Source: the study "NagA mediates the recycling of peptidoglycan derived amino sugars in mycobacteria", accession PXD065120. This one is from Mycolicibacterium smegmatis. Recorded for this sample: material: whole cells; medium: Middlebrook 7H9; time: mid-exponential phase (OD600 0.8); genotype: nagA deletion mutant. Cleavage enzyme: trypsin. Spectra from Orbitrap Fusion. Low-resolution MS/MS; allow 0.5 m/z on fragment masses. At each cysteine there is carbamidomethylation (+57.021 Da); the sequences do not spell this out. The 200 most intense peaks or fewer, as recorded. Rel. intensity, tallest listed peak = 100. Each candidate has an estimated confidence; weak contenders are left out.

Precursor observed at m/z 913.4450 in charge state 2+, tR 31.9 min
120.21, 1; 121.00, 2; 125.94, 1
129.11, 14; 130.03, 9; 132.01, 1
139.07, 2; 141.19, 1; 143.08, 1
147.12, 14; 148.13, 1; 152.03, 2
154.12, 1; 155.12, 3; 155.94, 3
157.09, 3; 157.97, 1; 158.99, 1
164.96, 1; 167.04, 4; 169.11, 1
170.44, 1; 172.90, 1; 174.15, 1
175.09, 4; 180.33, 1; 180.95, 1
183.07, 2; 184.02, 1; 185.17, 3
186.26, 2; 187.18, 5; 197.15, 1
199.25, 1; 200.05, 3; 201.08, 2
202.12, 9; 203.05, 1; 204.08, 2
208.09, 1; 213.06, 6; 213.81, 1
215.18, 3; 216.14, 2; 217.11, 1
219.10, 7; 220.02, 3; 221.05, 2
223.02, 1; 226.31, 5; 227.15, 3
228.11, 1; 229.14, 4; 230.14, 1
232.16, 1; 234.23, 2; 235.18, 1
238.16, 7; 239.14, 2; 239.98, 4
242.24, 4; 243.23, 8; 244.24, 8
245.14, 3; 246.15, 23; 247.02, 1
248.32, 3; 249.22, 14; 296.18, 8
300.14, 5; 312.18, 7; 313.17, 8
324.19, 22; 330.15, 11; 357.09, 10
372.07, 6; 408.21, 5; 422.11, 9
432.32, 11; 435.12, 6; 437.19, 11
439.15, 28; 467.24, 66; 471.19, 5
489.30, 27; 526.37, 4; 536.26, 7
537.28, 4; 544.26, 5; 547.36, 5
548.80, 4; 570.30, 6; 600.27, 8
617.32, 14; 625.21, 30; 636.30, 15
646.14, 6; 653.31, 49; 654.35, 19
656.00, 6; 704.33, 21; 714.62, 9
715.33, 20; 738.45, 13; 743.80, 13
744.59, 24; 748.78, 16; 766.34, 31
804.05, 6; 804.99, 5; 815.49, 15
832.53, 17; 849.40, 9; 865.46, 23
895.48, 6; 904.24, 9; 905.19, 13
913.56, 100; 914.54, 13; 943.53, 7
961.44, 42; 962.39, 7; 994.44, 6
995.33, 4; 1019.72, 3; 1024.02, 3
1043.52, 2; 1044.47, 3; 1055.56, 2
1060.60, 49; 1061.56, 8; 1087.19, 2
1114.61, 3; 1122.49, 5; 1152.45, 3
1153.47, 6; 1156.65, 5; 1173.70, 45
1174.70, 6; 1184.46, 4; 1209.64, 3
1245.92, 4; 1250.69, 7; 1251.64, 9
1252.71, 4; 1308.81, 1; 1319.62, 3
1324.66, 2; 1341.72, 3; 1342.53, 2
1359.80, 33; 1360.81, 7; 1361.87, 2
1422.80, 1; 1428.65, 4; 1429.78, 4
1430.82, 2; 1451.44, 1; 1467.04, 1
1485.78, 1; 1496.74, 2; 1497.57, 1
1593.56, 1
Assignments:
- y1, 147.12
- y2, 246.15
- y4, 432.32
- y5, 489.30
- y6, 617.32
- y7, 704.33
- y8, 832.53
- y9, 961.44
- y10, 1060.60
- y11, 1173.70
- y12, 1359.80
- y13, 1496.74
- b2, 202.12
- b3, 330.15
- b4, 467.24
- b5, 653.31
- b6, 766.34
- b7, 865.46
- b8, 994.44
- b9, 1122.49
- b10, 1209.64
- y1-18, 129.11
- y2-17, 229.14
- y5-18, 471.19
- y6-17, 600.27
- y10-17, 1043.52
- y11-17, 1156.65
- y12-18, 1341.72
- y14-18^2, 804.05
- b2-17, 185.17
- b3-18, 312.18
- b3-17, 313.17
- b5-17, 636.30
- b11-18, 1319.62
- a2, 174.15
- a4, 439.15
- a5, 625.21
- a6, 738.45
- b5 isotope, 654.35
- y9 isotope, 962.39
- b8 isotope, 995.33
- y10 isotope, 1061.56
- y11 isotope, 1174.70
- y12-18 isotope, 1342.53
- y12 isotope, 1360.81
- y13 isotope, 1497.57
Hits:
* SNQHWIVEQSQGGEVK | 0.99
Formula: C78H120N24O27; Theoretical neutral mass: 1824.8755 Da; Mass error: -0.0 ppm; Cleavages seen: 13 of 15; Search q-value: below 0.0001; From protein: Acyl-CoA thioesterase (MSMEG_0580, A0QQ02); Protein positions: 83-98; Observed mass: 1824.875 Da; Order taken from the database: S1-N2, G13-E14